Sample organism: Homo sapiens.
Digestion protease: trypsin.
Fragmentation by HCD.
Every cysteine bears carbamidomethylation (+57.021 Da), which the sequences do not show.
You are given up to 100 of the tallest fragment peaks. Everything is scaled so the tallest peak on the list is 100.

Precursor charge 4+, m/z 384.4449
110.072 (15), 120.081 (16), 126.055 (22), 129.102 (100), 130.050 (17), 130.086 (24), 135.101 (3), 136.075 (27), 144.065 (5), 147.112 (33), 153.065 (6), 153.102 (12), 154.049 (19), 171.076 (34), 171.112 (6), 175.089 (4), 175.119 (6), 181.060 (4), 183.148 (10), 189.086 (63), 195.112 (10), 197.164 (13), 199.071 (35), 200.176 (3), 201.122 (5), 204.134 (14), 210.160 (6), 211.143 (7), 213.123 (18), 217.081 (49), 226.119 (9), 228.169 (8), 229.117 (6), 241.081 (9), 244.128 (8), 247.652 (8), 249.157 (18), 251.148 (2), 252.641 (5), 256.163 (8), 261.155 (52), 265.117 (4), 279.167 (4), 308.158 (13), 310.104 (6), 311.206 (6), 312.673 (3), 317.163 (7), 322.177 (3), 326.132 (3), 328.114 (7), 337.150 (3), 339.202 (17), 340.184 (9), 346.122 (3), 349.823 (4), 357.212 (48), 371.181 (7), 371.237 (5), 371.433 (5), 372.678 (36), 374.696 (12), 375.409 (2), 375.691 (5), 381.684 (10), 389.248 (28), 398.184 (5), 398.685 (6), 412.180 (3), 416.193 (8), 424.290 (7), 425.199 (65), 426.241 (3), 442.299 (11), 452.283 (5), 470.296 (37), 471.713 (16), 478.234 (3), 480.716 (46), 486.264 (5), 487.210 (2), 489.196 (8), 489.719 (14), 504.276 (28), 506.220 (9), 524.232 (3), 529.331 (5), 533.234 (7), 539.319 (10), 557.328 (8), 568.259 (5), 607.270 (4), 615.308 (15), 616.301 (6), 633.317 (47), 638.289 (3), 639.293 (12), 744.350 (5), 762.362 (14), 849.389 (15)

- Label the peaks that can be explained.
  y1 = 147.11 | y2 = 204.13 | y3 = 261.16 | y4 = 389.25 | y5 = 504.28 | y5^2 = 252.64 | y6 = 633.32 | y6^2 = 317.16 | y7 = 762.36 | y7^2 = 381.68 | y8 = 849.39 | y8^2 = 425.20 | y9^2 = 489.72 | y10^2 = 533.23 | b2 = 228.17 | b3 = 357.21 | b4 = 470.30 | b5 = 557.33 | b5^2 = 279.17 | y1-H2O = 129.10 | y1-NH3 = 130.09 | y3-NH3 = 244.13 | y4-H2O = 371.24 | y5-H2O = 486.26 | y6-H2O = 615.31 | y6-H2O^2 = 308.16 | y7-H2O = 744.35 | y7-H2O^2 = 372.68 | y8-H2O^2 = 416.19 | y9-H2O^2 = 480.72 | y10-H2O^2 = 524.23 | b2-H2O = 210.16 | b2-NH3 = 211.14 | b3-H2O = 339.20 | b3-NH3 = 340.18 | b4-H2O = 452.28 | b5-H2O = 539.32 | a2 = 200.18 | a4 = 442.30 | a5 = 529.33 | internal SE-CO = 189.09 | internal SE-H2O = 199.07 | internal LS = 201.12 | internal SE = 217.08 | internal VE = 229.12 | internal ESE-H2O = 328.11 | internal ESE = 346.12

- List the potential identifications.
  KVELSESEEDKGGK
Estimated probability: 0.99

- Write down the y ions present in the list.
  y1, y2, y3, y4, y5, y6, y7, y8, y9 and y10.

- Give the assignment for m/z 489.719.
  Peak m/z 489.719 -> y9^2: the last 9 residues (ESEEDKGGK), charge 2+.